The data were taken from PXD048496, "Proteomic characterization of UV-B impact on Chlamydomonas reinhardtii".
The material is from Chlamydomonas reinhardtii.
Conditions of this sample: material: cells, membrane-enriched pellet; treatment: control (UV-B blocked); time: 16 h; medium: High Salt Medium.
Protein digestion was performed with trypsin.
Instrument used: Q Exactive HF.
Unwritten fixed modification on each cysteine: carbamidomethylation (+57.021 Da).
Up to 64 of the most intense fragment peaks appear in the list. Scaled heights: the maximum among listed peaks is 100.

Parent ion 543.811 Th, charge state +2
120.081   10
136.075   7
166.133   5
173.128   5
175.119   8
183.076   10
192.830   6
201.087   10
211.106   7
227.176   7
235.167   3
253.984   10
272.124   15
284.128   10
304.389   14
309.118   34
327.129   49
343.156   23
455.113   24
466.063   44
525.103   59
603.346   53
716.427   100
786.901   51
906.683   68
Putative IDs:
1) (+42.01)-SAAVLSLVER, near certain
Calculated mass: 1085.6081 Da; Matched intensity: 31%; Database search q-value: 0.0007; From protein: MMS19 nucleotide excision repair protein (CHLRE_13g605050v5, A0A2K3D1E4); Location: 2-11; Measured neutral mass: 1085.607 Da
Explained peaks:
716.43: y6
603.35: y5
272.12: b3
183.08: b2-H2O
201.09: b2
175.12: y1